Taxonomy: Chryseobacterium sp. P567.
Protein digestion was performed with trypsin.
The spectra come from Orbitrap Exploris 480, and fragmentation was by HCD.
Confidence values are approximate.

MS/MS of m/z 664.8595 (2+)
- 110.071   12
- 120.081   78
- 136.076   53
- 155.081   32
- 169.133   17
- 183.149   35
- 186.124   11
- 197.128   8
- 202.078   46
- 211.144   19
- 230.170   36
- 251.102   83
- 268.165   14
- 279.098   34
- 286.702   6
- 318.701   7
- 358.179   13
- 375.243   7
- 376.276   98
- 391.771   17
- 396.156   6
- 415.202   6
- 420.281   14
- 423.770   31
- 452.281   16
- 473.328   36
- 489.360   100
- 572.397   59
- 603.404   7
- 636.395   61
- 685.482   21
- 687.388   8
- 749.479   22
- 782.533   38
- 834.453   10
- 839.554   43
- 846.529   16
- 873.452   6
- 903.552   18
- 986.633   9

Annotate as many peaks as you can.
imm F = 120.08 | imm Y = 136.08 | internal-GP = 155.08 | internal-PL-28 = 183.15 | internal-PL = 211.14 | intact tag = 230.17 | a2 = 251.10 | internal-GPL = 268.17 | b2 = 279.10 | internal-PLM[+15.9949] = 358.18 | y4^2+ = 375.24 | y1 = 376.28 | y5-64^2+ = 391.77 | internal-GPLM[+15.9949] = 415.20 | y6-64^2+ = 420.28 | y5^2+ = 423.77 | y6^2+ = 452.28 | y2 = 489.36 | y3-64 = 572.40 | y3 = 636.40 | y4-64 = 685.48 | y4 = 749.48 | y5-64 = 782.53 | y6-64 = 839.55 | y5 = 846.53 | y6 = 903.55

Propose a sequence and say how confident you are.
DYFGPLM[+15.9949]LK[+229.1629]
Assignment confidence: 99%
Other contenders: none in contention

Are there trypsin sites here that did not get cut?
Zero missed sites.

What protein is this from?
NADP-dependent malic enzyme (EG352_18195, A0AAD0YXY6, Chryseobacterium indologenes), residues 540 to 548 (shared; other genes: 4).

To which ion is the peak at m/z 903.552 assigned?
The ion observed at m/z 903.552 is y6. It represents the last 6 residues (GPLMLK), charge 1+.